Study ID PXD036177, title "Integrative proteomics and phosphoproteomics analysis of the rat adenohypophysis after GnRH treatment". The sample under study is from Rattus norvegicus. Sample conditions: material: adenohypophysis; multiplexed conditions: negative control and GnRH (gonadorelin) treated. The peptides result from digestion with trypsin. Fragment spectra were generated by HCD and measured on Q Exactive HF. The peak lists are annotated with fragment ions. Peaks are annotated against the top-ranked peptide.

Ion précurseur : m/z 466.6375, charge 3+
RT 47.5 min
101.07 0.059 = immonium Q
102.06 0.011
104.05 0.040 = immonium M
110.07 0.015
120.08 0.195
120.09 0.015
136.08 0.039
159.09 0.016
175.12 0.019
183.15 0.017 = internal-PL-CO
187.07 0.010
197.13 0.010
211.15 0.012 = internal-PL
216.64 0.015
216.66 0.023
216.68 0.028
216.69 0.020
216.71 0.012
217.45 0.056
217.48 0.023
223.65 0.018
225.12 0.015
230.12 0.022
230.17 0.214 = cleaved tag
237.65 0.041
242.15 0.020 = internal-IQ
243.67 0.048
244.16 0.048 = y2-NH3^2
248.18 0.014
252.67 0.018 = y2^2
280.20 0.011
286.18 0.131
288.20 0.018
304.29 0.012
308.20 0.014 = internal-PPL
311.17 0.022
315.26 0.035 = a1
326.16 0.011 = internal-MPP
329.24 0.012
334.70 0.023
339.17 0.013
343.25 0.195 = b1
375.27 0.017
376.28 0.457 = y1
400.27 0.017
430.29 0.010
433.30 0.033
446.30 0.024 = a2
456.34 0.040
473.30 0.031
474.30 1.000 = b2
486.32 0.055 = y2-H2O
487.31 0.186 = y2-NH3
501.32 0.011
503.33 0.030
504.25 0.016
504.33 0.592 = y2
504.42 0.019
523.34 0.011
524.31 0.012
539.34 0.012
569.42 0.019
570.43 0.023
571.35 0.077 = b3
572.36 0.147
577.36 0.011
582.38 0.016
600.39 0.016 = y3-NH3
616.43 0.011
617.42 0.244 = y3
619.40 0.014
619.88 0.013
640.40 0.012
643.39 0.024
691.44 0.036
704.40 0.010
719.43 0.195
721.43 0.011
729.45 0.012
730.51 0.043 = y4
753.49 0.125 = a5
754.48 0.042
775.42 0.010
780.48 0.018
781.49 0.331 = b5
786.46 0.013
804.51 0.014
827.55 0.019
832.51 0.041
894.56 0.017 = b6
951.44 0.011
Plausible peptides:
  [TMT6plex]-LMPPLIQK[TMT6plex] (confidence 99%)
Mods: a TMT 6/10/11-plex tag on the N-terminus and a TMT 6/10/11-plex tag on K8 | Precursor error: +1.8 ppm | Explained intensity: 67% | Cleavages seen: 7 of 7 | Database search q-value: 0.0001